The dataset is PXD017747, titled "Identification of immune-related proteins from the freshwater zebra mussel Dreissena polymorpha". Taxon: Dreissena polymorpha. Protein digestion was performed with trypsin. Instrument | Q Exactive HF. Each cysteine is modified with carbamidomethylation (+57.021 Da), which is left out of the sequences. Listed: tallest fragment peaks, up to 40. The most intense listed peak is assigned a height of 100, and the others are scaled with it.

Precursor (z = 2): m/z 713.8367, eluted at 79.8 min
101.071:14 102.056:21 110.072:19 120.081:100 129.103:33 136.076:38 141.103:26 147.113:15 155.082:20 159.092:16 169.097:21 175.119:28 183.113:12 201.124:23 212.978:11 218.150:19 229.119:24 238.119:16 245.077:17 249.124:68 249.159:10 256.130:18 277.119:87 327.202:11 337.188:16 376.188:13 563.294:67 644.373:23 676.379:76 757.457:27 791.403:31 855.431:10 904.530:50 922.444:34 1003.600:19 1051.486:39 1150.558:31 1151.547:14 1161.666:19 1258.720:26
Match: FEVEMDLPSFGR (prob. 0.99)
PTMs: none | Formula: C64H95N15O20S | Monoisotopic mass: 1425.6599 Da | Share of listed intensity explained: 55% | Bond coverage: 7 of 11 | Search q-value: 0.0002 | From protein: Uncharacterized protein (DPMN_036581, A0A9D4RNZ0)
Assigned peaks:
101.071 14 unassigned
102.056 21 immonium E
110.072 19 unassigned
120.081 100 immonium F
129.103 33 unassigned
136.076 38 unassigned
141.103 26 unassigned
147.113 15 unassigned
155.082 20 unassigned
159.092 16 unassigned
169.097 21 unassigned
175.119 28 y(1)
183.113 12 unassigned
201.124 23 int EV-CO
212.978 11 unassigned
218.150 19 unassigned
229.119 24 int EV
238.119 16 unassigned
245.077 17 unassigned
249.124 68 a(2)
249.159 10 unassigned
256.130 18 unassigned
277.119 87 b(2)
327.202 11 unassigned
337.188 16 unassigned
376.188 13 b(3)
563.294 67 y(5)
644.373 23 unassigned
676.379 76 y(6)
757.457 27 unassigned
791.403 31 y(7)
855.431 10 unassigned
904.530 50 unassigned
922.444 34 y(8)
1003.600 19 unassigned
1051.486 39 y(9)
1150.558 31 y(10)
1151.547 14 unassigned
1161.666 19 unassigned
1258.720 26 unassigned